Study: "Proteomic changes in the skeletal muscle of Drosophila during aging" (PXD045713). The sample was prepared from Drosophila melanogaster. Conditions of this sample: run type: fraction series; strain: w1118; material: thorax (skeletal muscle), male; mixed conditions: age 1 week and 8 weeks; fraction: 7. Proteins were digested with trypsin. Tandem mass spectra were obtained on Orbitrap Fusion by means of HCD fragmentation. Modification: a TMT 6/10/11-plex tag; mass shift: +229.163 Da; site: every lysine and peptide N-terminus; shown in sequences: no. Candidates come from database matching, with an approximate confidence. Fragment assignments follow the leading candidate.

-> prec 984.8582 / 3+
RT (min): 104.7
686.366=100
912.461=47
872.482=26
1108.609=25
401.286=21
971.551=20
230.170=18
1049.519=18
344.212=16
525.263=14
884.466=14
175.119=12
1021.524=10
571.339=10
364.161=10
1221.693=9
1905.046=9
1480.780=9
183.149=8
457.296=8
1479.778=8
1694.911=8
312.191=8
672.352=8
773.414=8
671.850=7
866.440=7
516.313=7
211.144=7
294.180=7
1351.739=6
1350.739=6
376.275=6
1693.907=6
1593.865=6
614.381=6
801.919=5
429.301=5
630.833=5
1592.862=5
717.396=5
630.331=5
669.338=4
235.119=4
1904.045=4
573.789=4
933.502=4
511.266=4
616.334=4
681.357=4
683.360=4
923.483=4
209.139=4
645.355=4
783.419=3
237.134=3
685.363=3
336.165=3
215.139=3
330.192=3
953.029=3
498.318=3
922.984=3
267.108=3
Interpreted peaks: 686.37: b(4)+ | 912.46: b(6)+ | 872.48: y(7)+ | 1108.61: y(9)+ | 401.29: y(3)+ | 971.55: y(8)+ | 230.17: cleaved tag | 1049.52: b(7)+ | 344.21: b(1)+ | 525.26: b(7)++ | 884.47: a(6)+ | 175.12: y(1)+ | 1021.52: a(7)+ | 571.34: b(3)+ | 364.16: internal PEH | 1221.69: y(10)+ | 1905.05: y(16)+ iso1 | 1480.78: y(12)+ iso1 | 183.15: internal PL-CO | 457.30: b(2)+ | 1479.78: y(12)+ | 1694.91: y(14)+ iso1 | 312.19: internal PLT | 672.35: b(10)-H2O++ iso1 | 773.41: y(6)+ | 671.85: b(10)-H2O++ | 866.44: b(13)++ | 516.31: y(4)+ | 211.14: internal PL | 294.18: internal PLT-H2O | 1351.74: y(11)+ iso1 | 1350.74: y(11)+ | 1693.91: y(14)+ | 1593.87: y(13)+ iso1 | 801.92: b(12)++ | 429.30: a(2)+ | 630.83: b(9)++ iso1 | 1592.86: y(13)+ | 630.33: b(9)++ | 669.34: b(4)-NH3+ | 235.12: internal HP | 1904.05: y(16)+ | 573.79: b(8)++ | 683.36: internal PLTLEE | 923.48: b(14)++ iso1 | 209.14: internal HV-CO | 645.36: y(5)+ | 783.42: b(5)+ | 237.13: internal HV | 215.14: internal LT | 922.98: b(14)++ | 267.11: internal EH
Sequence: NINDPEHPLTLEELHVVQEDLIR
Estimated confidence: near certain
Molecular formula: C127[13C]4H211N34[15N]O42; Matched intensity: 92%; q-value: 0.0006